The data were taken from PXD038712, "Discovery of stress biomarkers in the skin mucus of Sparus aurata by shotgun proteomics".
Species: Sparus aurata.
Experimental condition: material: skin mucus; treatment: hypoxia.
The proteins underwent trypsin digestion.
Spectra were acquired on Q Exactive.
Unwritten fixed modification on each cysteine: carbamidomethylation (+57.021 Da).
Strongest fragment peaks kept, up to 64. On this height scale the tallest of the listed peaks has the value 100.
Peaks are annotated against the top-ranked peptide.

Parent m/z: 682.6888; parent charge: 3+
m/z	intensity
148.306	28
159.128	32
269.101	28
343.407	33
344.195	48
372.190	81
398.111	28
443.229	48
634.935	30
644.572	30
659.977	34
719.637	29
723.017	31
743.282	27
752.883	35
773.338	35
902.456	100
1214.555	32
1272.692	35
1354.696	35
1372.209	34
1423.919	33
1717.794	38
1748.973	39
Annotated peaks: 902.46 [y8], 752.88 [y14 2+], 372.19 [b3], 443.23 [b4], 344.20 [a3]
Sequence: [-17.0265]-QFLAVASTSQKPSDDVLTR
ID confidence: toss-up, 60%
Precursor neutral mass: 2045.045 Da